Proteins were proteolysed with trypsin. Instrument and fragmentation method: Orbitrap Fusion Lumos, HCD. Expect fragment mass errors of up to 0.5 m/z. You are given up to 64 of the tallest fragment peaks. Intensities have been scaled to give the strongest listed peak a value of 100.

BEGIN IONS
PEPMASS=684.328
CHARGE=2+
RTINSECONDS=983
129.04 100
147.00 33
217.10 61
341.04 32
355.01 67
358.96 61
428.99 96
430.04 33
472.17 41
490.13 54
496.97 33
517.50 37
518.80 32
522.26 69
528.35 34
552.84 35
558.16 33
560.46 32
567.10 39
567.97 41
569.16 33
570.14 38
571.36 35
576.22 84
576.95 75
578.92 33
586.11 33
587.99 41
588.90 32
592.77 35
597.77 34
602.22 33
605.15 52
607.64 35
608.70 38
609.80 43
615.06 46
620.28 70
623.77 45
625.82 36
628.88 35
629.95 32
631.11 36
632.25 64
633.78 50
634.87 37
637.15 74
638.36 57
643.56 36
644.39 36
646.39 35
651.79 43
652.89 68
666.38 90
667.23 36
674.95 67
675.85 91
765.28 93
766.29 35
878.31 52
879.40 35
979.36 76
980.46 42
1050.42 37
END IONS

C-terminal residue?
Lysine, written K.

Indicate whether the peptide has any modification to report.
Yes. Modification(s): carbamidomethylation on C11.

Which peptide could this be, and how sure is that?
TDTATLKDTNC[+57.0215]K
Confidence: confident

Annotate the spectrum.
y1-H2O+ (129.04), y6+ (765.28), y10++ (576.22), y8+ (979.36), y5+ (637.15), y4+ (522.26), b2+ (217.10), b5+ (490.13), y7+ (878.31), y11++ (633.78), y8+ 13C (980.46), b5-H2O+ (472.17), y9+ (1050.42), y6+ 13C (766.29), y7+ 13C (879.40), y1+ (147.00)

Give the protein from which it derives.
Uncharacterized protein (A0A913XS73), residues 1078 to 1089; it is shared, with other genes numbering 2.

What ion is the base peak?
m/z 129.04: y1-H2O+, the last residue (K), charge 1+ after loss of water.